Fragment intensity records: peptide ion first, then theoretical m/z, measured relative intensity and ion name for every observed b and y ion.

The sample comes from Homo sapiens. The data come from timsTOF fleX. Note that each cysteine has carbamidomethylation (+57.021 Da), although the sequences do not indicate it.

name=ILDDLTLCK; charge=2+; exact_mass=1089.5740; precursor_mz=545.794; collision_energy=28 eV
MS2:
  307.1435 = 33 (y2)
  420.2275 = 34 (y3)
  457.2293 = 46 (b4)
  521.2752 = 13 (y4)
  634.3593 = 17 (y5)
  671.3610 = 28 (b6)
  749.3862 = 59 (y6)
  864.4131 = 100 (y7)
  977.4972 = 76 (y8)

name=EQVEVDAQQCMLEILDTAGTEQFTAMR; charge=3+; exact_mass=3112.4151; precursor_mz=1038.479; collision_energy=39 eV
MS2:
  377.1892 = 46 (y6++)
  377.1966 = 49 (y3)
  478.2442 = 33 (y4)
  492.2344 = 100 (y8++)
  556.2637 = 46 (y10++)
  625.3126 = 60 (y5)
  720.8430 = 76 (y13++)
  753.3712 = 38 (y6)
  882.4138 = 100 (y7)
  899.4105 = 98 (b8)
  983.4615 = 18 (y8)
  1040.4829 = 64 (y9)
  1111.5200 = 58 (y10)
  1212.5677 = 24 (y11)
  1327.5947 = 11 (y12)
  1440.6787 = 31 (y13)

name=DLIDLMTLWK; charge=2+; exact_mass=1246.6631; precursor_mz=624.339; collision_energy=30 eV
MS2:
  229.1183 = 33 (b2)
  333.1921 = 30 (y2)
  342.2024 = 37 (b3)
  446.2762 = 38 (y3)
  457.2293 = 16 (b4)
  547.3239 = 39 (y4)
  570.3134 = 37 (b5)
  678.3643 = 20 (y5)
  701.3538 = 17 (b6)
  791.4484 = 37 (y6)
  802.4015 = 21 (b7)
  906.4753 = 100 (y7)
  915.4856 = 19 (b8)
  1019.5594 = 41 (y8)
  1101.5649 = 25 (b9)

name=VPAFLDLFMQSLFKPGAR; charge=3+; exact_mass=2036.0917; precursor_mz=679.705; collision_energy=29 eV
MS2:
  400.2303 = 60 (y4)
  415.2340 = 100 (b4)
  528.3181 = 66 (b5)
  641.3423 = 89 (y11++)
  675.3937 = 82 (y6)
  697.8843 = 98 (y12++)
  755.3978 = 88 (y13++)
  756.4291 = 11 (b7)
  811.9398 = 96 (y14++)
  875.5098 = 36 (y8)
  885.4740 = 77 (y15++)
  920.9926 = 75 (y16++)
  969.5189 = 28 (y17++)
  1034.5380 = 56 (b9)
  1281.6772 = 54 (y11)
  1509.7882 = 53 (y13)

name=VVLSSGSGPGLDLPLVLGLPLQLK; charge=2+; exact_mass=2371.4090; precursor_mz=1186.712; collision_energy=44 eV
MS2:
  598.3923 = 100 (y5)
  630.3457 = 24 (b7)
  687.3672 = 26 (b8)
  711.4763 = 68 (y6)
  768.4978 = 28 (y7)
  841.4414 = 27 (b10)
  881.5818 = 29 (y8)
  954.5255 = 71 (b11)
  980.6503 = 21 (y9)
  1069.5524 = 36 (b12)
  1182.6365 = 44 (b13)
  1190.7871 = 38 (y11)
  1491.8417 = 35 (b16)
  1604.9258 = 22 (b17)

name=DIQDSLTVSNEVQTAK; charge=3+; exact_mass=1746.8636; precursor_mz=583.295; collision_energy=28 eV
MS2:
  357.1768 = 68 (b3)
  447.2562 = 73 (y4)
  546.3246 = 58 (y5)
  559.2358 = 68 (b5)
  675.3672 = 75 (y6)
  760.3835 = 54 (y14++)
  773.3676 = 49 (b7)
  789.4101 = 22 (y7)
  872.4360 = 37 (b8)
  876.4421 = 69 (y8)
  975.5106 = 47 (y9)
  1073.5110 = 39 (b10)
  1076.5582 = 100 (y10)

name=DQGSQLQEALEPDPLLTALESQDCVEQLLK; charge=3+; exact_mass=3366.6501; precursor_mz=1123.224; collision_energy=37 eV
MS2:
  373.2809 = 61 (y3)
  630.3821 = 52 (y5)
  886.3901 = 77 (b8)
  1085.0590 = 58 (y19++)
  1199.5538 = 100 (b11)
  1633.8102 = 72 (y14)